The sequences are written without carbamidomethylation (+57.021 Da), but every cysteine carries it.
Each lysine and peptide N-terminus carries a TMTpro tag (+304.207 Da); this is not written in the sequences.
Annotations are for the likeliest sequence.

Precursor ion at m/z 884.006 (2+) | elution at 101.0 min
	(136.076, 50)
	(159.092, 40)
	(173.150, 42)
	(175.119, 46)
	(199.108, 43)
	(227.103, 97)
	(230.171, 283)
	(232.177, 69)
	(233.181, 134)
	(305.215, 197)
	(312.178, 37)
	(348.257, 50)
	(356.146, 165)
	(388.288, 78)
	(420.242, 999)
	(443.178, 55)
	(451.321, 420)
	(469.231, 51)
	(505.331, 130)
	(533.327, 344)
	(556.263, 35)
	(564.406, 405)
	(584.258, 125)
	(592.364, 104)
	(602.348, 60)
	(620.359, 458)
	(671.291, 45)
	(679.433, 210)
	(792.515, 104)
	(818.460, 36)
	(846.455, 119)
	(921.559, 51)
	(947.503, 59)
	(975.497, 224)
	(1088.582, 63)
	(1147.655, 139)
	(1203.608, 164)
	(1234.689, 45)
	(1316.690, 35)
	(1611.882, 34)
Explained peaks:
199.11 PE-CO internal
227.10 PE internal
305.22 cleaved tag
356.15 PEE internal
420.24 b1
443.18 SPEE internal
451.32 y1
469.23 PEEI internal
505.33 a2
533.33 b2
564.41 y2
584.26 PEEID internal
592.36 a3
602.35 b3-H2O
620.36 b3
679.43 y3
792.52 y4
818.46 a5
846.46 b5
921.56 y5
947.50 a6
975.50 b6
1088.58 b7
1147.66 y7
1203.61 b8
1234.69 y8
1316.69 b9
Interpretation: DISPEEIDLK (0.99)
Mods: only the fixed ones | Formula: C66[13C]14H133N13[15N]4O26 | Matched intensity: 84% | Backbone bonds with an ion: 8 of 9 | Source protein: Sorbin and SH3 domain containing 1 (Sorbs1, A0ABK0LDC1) | Location: 383-392 | Observed mass: 1765.997 Da

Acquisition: organism=Rattus norvegicus. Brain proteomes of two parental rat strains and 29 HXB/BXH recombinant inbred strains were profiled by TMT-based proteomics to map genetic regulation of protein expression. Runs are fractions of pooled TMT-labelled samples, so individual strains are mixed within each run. Experimental condition: material: whole brain. For digestion, trypsin was used. Spectra were recorded on Orbitrap Fusion using HCD fragmentation.